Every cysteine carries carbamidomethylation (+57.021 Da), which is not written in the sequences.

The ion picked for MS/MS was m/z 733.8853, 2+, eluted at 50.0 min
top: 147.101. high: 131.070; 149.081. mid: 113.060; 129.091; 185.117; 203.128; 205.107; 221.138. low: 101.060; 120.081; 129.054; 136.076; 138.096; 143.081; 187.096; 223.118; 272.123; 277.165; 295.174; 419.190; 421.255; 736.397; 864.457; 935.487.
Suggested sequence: AAEFIAQVTDFVR
Match confidence: high
Other candidates: none in contention
Modified residues: none; Elemental formula: C67H103N17O20; Theoretical neutral mass: 1465.7565 Da; Explained intensity: 7%; Cleavages seen: 7 of 12; Neutral mass: 1465.756 Da; Residues whose order the peaks leave open: V8-D10, F11-R13
Peak assignments:
421.255,y3
736.397,y6
864.457,y7
935.487,y8
143.081,b2
272.123,b3
419.190,b4
120.081,imm. F

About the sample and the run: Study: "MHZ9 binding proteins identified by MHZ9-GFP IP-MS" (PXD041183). The sample analysed here came from Oryza sativa. The sample: material: etiolated seedlings; treatment: ethylene; dose: 10 μL/L; time: 8 h ethylene, 2-day-old seedlings; extract: GFP-Trap immunoprecipitation. The enzyme used for digestion was trypsin. The mass spectrometer used for acquisition was Q Exactive.